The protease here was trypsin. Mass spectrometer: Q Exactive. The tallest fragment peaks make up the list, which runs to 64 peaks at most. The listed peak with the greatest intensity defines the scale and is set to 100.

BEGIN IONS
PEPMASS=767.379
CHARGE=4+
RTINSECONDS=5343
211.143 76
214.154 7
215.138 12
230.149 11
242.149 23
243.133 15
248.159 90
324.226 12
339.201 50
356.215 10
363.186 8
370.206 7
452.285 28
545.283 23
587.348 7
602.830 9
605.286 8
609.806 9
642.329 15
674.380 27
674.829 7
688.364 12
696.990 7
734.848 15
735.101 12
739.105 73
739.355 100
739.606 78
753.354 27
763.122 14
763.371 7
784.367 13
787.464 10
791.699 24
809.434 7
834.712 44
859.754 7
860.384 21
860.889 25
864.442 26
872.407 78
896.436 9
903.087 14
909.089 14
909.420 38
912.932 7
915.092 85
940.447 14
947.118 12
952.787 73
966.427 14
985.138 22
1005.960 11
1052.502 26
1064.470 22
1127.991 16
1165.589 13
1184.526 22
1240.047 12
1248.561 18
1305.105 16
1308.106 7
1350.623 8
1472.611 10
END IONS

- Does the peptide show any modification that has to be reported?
  No.

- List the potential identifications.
  #1 LPLQLEDAVRPDGEGEEEGRATVNQDTK (99%)

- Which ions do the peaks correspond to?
  y2 = 248.159, y3 = 363.186, y5 = 605.286, y10^2 = 545.283, y11^2 = 609.806, y16^2 = 860.384, y18^2 = 966.427, y21^3 = 753.354, y22^3 = 791.699, y23^3 = 834.712, y24^2 = 1308.106, y24^3 = 872.407, y25^3 = 915.092, y26^3 = 952.787, y27^3 = 985.138, y27^4 = 739.105, b2 = 211.143, b3 = 324.226, b4 = 452.285, b7 = 809.434, b26^3 = 940.447, y2-H2O = 230.149, precursor-NH3^4 = 763.122, internal LQ-CO = 214.154, internal LE-CO = 215.138, internal LQ = 242.149, internal LE = 243.133, internal PLQ = 339.201, y27^4 M+1 = 739.355, y27^4 M+2 = 739.606, precursor-NH3^4 M+1 = 763.371, y16^2 M+1 = 860.889